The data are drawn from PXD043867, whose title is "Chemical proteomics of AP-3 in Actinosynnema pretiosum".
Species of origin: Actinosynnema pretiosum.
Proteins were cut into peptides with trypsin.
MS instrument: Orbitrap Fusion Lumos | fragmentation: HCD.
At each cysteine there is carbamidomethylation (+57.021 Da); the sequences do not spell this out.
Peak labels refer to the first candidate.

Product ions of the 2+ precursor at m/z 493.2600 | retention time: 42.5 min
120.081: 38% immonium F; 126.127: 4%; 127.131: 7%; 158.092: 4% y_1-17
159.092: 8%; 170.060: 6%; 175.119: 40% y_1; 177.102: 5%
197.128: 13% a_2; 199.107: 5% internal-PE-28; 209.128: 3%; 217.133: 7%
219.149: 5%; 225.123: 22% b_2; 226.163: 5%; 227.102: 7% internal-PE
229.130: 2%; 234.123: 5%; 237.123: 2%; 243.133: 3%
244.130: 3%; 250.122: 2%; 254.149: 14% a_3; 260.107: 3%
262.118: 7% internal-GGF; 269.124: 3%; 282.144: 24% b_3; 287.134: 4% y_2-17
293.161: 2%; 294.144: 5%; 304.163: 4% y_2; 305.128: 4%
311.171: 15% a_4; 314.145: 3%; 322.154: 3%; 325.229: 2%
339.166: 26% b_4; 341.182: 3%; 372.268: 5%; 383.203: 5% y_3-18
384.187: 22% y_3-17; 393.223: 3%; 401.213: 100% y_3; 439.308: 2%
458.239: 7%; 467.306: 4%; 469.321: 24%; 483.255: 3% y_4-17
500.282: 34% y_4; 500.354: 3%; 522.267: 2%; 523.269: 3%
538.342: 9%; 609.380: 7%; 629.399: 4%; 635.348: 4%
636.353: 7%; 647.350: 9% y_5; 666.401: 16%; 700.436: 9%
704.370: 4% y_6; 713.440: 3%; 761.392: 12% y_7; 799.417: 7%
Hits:
1) (-17.03)-QLGGFVPER	99%
PTMs: cyclisation to pyroglutamate on the N-terminus
Molecular formula: C45H68N12O13
Theoretical neutral mass: 984.5029 Da
Share of listed intensity explained: 66%
Cleavages seen: 7 of 8
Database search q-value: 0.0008
Taxon: Actinosynnema pretiosum
Order taken from the database: Q1-L2